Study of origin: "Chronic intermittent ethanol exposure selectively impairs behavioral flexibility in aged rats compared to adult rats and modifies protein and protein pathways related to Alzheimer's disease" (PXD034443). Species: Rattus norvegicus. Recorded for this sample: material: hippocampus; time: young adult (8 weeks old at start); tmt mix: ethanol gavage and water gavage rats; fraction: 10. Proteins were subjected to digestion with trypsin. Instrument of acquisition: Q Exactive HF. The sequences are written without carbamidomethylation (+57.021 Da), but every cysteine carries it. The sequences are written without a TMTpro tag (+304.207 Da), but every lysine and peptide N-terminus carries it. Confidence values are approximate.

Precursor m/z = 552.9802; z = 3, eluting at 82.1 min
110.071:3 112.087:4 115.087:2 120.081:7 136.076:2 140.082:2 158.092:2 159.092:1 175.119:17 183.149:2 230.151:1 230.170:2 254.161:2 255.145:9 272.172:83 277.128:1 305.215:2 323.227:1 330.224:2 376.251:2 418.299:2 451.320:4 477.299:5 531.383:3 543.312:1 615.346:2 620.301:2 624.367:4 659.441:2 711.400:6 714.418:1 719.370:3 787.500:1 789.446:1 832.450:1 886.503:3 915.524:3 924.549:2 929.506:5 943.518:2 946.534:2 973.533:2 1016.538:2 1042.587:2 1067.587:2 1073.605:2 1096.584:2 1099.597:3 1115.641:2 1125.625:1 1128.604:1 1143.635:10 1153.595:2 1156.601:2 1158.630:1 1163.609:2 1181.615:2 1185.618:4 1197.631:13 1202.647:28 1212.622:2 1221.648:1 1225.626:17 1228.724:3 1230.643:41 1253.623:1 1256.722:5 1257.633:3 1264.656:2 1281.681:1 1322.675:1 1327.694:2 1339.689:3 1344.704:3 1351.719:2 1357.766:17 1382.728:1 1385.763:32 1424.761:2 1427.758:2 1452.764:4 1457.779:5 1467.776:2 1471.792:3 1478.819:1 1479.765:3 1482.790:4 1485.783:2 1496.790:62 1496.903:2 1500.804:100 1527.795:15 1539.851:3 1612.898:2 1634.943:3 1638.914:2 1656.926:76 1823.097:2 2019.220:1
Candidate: none found
Neutral mass: 1655.919 Da